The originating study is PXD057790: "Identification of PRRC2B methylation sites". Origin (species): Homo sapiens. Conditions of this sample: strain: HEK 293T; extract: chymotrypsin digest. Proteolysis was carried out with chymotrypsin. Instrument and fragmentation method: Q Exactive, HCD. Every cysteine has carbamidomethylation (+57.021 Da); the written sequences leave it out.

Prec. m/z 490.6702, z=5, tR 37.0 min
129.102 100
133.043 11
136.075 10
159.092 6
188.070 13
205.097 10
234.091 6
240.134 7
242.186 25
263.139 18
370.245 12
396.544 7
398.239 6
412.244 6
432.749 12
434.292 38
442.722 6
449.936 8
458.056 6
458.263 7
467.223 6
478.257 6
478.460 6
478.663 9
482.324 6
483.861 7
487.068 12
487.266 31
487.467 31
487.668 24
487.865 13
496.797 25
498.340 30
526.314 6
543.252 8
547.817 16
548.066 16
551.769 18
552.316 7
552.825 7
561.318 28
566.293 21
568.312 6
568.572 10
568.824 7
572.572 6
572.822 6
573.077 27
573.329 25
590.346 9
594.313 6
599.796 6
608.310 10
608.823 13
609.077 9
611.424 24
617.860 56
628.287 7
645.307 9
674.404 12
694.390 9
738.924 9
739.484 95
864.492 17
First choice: CTVRGAKAEEILEKGLKVREY, probability 0.99
Modifications: only the fixed ones
Molecular formula: C106H181N31O33S
Theoretical neutral mass: 2448.3159 Da
Precursor mass error: -0.5 ppm
Explained intensity: 40%
Bonds covered: 10 of 20
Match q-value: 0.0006
From protein: Large ribosomal subunit protein uL5 (RPL11, P62913)
Location: 72-92
Taxon: Homo sapiens
Precursor neutral mass: 2448.315 Da
Annotated peaks: [(133.043, "a1"), (136.075, "imm. Y"), (234.091, "a2"), (412.244, "y10(3+)"), (432.749, "y7(2+)"), (449.936, "y11(3+)"), (467.223, "y3"), (487.068, "precursor-H2O(5+)"), (487.266, "precursor-NH3(5+)"), (487.467, "precursor-NH3(5+) M+1"), (487.668, "precursor-NH3(5+) M+2"), (487.865, "precursor-NH3(5+) M+3"), (496.797, "y8(2+)"), (543.252, "b10-NH3(2+)"), (551.769, "b10(2+)"), (552.316, "y9-H2O(2+)"), (561.318, "y9(2+)"), (566.293, "y4"), (599.796, "b11-NH3(2+)"), (608.310, "b11(2+)"), (617.860, "y10(2+)"), (628.287, "b6-NH3"), (645.307, "b6"), (674.404, "y11(2+)"), (694.390, "y5"), (738.924, "y12(2+)"), (864.492, "y7")]